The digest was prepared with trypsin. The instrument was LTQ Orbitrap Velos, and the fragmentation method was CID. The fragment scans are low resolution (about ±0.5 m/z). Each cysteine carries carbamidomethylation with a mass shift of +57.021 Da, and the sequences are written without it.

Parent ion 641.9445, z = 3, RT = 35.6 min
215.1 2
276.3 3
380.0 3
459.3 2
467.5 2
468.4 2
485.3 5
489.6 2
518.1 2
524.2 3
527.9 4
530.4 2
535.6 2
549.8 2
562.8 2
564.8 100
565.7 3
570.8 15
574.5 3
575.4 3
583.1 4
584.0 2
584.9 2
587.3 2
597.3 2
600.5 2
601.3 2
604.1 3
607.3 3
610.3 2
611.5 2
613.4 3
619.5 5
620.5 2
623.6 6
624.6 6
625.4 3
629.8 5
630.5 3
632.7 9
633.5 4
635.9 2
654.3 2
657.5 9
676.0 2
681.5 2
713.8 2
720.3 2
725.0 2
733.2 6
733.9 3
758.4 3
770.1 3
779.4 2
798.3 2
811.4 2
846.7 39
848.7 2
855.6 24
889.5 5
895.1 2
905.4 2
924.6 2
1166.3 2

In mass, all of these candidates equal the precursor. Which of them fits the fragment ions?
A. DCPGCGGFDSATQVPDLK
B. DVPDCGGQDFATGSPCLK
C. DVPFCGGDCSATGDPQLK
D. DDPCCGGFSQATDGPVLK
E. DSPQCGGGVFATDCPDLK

Candidate C. Matched fragment ions of the b and y series: 1 for A, 4 for B, 14 for C, 1 for D and 4 for E.

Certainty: 0.99
Peak assignments: 846.7 = y(16)-H2O++, 855.6 = y(16)++, 657.5 = y(6), 485.3 = y(4), 889.5 = b(17)++, 758.4 = y(7), 380.0 = y(7)++, 600.5 = y(5), 459.3 = b(4), 720.3 = b(14)++